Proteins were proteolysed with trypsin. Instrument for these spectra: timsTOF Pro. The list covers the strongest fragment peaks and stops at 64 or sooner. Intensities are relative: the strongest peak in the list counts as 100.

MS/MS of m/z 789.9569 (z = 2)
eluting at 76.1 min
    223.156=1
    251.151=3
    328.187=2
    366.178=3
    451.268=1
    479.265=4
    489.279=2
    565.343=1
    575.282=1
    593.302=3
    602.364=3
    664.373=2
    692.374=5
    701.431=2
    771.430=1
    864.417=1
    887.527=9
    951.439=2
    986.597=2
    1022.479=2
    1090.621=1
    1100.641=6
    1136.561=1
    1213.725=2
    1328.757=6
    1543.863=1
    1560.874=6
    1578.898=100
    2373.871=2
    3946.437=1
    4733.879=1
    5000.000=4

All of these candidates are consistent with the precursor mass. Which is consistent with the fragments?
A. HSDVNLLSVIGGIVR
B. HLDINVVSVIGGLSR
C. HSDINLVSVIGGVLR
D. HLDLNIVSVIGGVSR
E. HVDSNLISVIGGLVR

B. Ion matches (b and y): 0 for A, 14 for B, 0 for C, 8 for D and 0 for E.

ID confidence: 0.99
Labelled peaks: 1578.898: parent | 887.527: y9 | 1100.641: y11 | 1328.757: y13 | 692.374: b6 | 479.265: b4 | 602.364: y6 | 366.178: b3 | 251.151: b2 | 593.302: b5 | 986.597: y10 | 489.279: y5 | 1213.725: y12 | 701.431: y7 | 223.156: a2 | 451.268: a4 | 1090.621: b10 | 771.430: y8-NH3